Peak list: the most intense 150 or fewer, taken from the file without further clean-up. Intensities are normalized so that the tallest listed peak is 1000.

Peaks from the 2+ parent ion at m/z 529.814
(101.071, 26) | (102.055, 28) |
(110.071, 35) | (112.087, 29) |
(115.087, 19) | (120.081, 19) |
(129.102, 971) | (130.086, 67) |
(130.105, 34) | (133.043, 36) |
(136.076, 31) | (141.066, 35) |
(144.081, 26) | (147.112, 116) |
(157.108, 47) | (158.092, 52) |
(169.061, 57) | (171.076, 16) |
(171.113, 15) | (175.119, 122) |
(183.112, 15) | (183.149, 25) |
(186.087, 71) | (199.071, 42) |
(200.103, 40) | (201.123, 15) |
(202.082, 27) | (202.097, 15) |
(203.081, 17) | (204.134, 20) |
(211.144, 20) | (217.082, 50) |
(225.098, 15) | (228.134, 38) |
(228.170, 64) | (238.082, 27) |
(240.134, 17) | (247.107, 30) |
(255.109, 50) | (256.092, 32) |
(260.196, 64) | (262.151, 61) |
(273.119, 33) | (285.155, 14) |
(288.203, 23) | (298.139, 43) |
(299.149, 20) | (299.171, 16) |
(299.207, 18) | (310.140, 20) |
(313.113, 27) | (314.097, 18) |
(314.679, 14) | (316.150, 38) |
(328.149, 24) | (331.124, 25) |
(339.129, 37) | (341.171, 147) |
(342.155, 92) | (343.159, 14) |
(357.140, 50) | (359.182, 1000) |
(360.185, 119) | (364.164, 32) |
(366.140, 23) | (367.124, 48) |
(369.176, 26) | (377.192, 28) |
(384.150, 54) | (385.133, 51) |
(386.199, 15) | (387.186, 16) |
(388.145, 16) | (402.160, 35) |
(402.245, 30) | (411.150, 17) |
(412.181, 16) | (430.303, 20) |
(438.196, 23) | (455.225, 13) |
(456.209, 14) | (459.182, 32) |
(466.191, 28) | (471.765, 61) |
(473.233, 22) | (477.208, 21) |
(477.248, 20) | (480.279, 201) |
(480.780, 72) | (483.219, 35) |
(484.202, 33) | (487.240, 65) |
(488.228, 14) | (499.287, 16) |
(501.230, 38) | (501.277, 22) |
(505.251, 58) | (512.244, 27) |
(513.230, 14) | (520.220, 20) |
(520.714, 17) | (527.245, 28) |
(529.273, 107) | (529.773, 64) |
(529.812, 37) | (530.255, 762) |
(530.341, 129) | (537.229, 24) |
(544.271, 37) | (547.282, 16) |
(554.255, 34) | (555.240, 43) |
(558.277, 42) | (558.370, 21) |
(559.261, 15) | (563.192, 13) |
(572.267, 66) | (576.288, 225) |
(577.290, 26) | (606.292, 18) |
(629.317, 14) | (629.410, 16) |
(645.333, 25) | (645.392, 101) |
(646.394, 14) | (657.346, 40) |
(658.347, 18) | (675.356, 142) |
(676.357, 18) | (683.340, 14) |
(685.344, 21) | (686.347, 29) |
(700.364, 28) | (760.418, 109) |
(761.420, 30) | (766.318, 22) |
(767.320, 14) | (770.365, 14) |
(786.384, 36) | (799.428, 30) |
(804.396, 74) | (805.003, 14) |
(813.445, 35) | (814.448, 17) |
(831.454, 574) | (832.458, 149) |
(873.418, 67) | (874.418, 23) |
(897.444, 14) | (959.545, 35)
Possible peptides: {"VKADTNGIIK": "99%"}
Modified residues: none; Calculated mass: 1057.6132 Da; Matched intensity: 34%; Bonds covered: 8 of 9; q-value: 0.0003; From protein: ATP-dependent RNA helicase DDX19A (DDX19A, Q9NUU7); Location: 30-39; Taxon: Homo sapiens; Neutral mass: 1057.613 Da; Stretches of unproven order: T5-N6
Annotation:
147.112	y1
260.196	y2
430.303	y4
645.392	y6
760.418	y7
831.454	y8
959.545	y9
480.279	y9++
228.170	b2
299.207	b3
686.347	b7
799.428	b8
129.102	y1-H2O
130.086	y1-NH3
813.445	y8-H2O
471.765	y9-NH3++
211.144	b2-NH3
658.347	a7
529.812	prec++
255.109	internal TNG-H2O
273.119	internal TNG
285.155	internal NGI
313.113	internal DTN-H2O
331.124	internal DTN
388.145	internal DTNG
402.160	internal ADTN
130.105	y1-H2O isotope
480.780	y9++ isotope
646.394	y6 isotope
761.420	y7 isotope
814.448	y8-H2O isotope
832.458	y8 isotope

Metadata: Material from Homo sapiens was analysed. Sample details: material: right atrium biopsy; clinical group: mitral valve regurgitation; fraction: 3. Cleaved with trypsin. Recorded with HCD fragmentation (instrument: Q Exactive).